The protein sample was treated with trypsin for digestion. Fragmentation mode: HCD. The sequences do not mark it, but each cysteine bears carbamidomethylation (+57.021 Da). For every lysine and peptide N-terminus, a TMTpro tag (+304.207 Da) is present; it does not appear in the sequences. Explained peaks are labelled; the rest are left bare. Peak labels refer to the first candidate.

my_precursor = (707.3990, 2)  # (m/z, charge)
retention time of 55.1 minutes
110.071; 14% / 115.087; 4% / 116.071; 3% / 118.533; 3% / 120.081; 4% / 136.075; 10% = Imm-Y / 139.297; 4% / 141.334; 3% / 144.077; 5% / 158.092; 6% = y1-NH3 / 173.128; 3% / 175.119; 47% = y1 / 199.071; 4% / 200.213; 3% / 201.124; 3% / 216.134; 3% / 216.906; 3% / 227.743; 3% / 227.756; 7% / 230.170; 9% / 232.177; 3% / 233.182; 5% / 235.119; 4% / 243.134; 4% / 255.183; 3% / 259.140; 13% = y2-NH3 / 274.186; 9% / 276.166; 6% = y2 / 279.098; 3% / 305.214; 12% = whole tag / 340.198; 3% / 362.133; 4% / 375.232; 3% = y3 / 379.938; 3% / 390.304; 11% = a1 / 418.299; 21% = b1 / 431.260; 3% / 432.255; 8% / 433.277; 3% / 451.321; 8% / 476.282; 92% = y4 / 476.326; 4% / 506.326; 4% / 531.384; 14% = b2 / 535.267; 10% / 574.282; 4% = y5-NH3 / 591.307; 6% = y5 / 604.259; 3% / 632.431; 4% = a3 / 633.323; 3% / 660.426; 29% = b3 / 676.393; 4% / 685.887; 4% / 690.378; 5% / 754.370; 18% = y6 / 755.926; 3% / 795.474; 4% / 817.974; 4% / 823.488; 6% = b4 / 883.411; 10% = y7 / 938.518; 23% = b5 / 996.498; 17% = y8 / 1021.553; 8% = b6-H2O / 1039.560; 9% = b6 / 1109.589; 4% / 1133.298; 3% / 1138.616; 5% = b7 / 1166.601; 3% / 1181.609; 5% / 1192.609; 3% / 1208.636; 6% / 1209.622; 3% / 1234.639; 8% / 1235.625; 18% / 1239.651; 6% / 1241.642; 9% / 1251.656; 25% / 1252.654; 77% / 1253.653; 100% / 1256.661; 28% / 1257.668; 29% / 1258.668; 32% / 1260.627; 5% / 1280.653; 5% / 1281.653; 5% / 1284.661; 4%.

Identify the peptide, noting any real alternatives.
* LLEYDTVTR - near certain

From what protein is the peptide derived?
Adipocyte plasma membrane-associated protein (APMAP, Q9HDC9), residues 239 to 247.

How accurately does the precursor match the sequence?
That is an error of -0.1 ppm, since the calculated m/z is 707.3991.

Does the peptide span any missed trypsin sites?
No missed cleavages.

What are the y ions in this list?
y1, y2, y3, y4, y5, y6, y7 and y8.